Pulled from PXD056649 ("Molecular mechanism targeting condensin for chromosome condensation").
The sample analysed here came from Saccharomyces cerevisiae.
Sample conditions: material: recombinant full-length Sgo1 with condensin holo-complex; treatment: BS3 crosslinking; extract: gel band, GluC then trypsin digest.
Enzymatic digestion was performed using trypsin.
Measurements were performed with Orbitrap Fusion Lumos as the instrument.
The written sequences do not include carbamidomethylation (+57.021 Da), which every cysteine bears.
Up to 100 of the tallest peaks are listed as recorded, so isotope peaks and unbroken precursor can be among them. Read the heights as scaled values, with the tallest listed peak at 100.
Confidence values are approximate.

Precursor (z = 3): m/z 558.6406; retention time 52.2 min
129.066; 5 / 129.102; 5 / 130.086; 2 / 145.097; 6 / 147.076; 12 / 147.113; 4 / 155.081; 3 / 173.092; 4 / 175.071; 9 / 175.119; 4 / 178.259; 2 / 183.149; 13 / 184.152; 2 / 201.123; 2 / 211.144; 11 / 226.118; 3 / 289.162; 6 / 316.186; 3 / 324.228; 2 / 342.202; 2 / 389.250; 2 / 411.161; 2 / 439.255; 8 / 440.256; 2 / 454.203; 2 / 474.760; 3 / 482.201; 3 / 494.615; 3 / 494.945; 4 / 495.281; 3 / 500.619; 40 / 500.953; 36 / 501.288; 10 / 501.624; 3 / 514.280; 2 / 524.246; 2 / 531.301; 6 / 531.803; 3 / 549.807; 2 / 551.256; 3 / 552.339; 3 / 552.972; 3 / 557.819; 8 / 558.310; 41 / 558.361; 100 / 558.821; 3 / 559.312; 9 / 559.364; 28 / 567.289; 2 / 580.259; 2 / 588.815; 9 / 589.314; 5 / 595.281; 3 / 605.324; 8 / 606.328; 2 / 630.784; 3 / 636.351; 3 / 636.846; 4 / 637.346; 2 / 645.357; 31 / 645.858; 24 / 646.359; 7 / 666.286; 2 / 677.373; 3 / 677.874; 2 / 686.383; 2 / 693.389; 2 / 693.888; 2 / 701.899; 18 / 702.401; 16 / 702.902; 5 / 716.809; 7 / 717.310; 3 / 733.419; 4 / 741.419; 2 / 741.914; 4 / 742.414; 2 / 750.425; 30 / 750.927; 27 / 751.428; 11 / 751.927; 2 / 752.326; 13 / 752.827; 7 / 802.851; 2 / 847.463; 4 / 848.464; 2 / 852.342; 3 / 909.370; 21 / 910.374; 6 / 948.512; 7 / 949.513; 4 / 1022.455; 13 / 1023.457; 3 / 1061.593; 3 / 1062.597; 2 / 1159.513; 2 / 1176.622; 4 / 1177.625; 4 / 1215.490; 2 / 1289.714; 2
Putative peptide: SSPLLDITNKSENKK
Reliability: high
Also possible: none
Mods: none | Elemental formula: C71H124N20O26 | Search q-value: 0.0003 | Observed mass: 1672.900 Da
Assignments: 129.102 y1-H2O, 130.086 y1-NH3, 147.076 a2, 147.113 y1, 175.071 b2, 183.149 int. PL-CO, 184.152 int. PL-CO 13C, 211.144 int. PL, 324.228 int. PLL, 342.202 int. LLD, 389.250 y3, 439.255 int. PLLD, 440.256 int. PLLD 13C, 474.760 y8++, 500.619 y13+++, 500.953 y13+++ 13C, 501.288 y13+++ 13C2, 501.624 y13+++ 13C3, 531.301 y9++, 531.803 y9++ 13C, 552.339 int. PLLDI, 588.815 y10++, 589.314 y10++ 13C, 605.324 y5, 606.328 y5 13C, 636.351 y11-H2O++, 636.846 y11-NH3++, 637.346 y11-NH3++ 13C, 645.357 y11++, 645.858 y11++ 13C, 646.359 y11++ 13C2, 693.389 y12-NH3++, 693.888 y12-NH3++ 13C, 701.899 y12++, 702.401 y12++ 13C, 702.902 y12++ 13C2, 733.419 y6, 741.419 y13-H2O++, 741.914 y13-NH3++, 742.414 y13-NH3++ 13C, 750.425 y13++, 750.927 y13++ 13C, 751.428 y13++ 13C2, 751.927 y13++ 13C3, 847.463 y7, 848.464 y7 13C, 948.512 y8, 949.513 y8 13C, 1061.593 y9, 1062.597 y9 13C, 1176.622 y10, 1177.625 y10 13C, 1289.714 y11